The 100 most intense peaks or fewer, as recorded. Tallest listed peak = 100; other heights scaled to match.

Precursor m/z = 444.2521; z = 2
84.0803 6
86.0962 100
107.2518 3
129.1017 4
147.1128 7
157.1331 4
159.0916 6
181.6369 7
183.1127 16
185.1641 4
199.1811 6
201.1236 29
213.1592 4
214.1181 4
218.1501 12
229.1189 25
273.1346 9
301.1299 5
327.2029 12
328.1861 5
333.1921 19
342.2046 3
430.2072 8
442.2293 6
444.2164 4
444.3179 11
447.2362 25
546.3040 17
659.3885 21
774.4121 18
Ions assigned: [(147.1128, "y1 +K"), (333.1921, "y2 +W"), (447.2362, "y3 +N"), (546.3040, "y4 +V"), (659.3885, "y5 +L"), (774.4121, "y6 +D"), (229.1189, "b2 +LD"), (342.2046, "b3 +L"), (129.1017, "y1-H2O"), (430.2072, "y3-NH3"), (201.1236, "a2"), (185.1641, "LV-CO internal"), (213.1592, "LV internal"), (214.1181, "VN internal"), (273.1346, "NW-CO internal"), (301.1299, "NW internal"), (327.2029, "LVN internal"), (328.1861, "DLV internal"), (442.2293, "DLVN internal"), (84.0803, "imm. K-NH3"), (86.0962, "imm. L/I"), (159.0916, "imm. W")]
Best match: LDLVNWK
Est. probability: 99%
Calculated monoisotopic mass: 886.4913 Da; Mass error: -1.8 ppm; Matched intensity: 84%; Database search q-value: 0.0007; Order not fixed by the main ion series: none

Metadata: The origin of the sample is Arabidopsis thaliana. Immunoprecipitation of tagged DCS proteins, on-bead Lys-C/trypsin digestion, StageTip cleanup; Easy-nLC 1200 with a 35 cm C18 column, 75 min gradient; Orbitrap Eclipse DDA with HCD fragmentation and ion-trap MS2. Sample conditions: genotype: DCS2 overexpression (YFP tag); treatment: immunoprecipitation bait DCS2 (YFP tag). The protease used was trypsin. Ions fragmented via HCD.